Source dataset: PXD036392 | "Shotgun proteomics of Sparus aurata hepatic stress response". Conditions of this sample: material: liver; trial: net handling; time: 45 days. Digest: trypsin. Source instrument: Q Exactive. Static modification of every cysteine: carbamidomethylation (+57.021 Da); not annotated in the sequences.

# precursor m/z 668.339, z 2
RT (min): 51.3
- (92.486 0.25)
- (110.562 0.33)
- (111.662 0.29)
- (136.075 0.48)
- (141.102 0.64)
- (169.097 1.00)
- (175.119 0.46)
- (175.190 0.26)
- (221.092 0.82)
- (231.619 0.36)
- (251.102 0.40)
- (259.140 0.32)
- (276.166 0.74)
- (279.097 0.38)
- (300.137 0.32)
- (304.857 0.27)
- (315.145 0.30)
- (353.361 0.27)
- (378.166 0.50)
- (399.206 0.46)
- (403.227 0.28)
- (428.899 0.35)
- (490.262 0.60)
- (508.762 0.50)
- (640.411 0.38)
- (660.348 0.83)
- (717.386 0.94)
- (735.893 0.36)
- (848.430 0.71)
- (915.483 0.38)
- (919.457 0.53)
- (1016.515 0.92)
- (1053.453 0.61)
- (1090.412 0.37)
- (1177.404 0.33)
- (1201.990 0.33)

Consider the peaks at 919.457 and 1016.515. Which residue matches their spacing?
Here the gap is 97.058, a match for proline (P) with its residue mass of 97.053.

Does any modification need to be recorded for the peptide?
No modifications to list.

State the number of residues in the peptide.
It contains 12 residues.

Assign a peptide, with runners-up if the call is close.
#1 YGVPAMVQSQQK, almost certain, 99%

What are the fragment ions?
immonium Y 136.075
b2 221.092
PAM internal 300.137
b4-H2O 399.206
y3 403.227
y4 490.262
y9++ 508.762
y6 717.386
y7 848.430
y8 919.457
y9 1016.515

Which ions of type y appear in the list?
y3, y4, y6, y7, y8 and y9.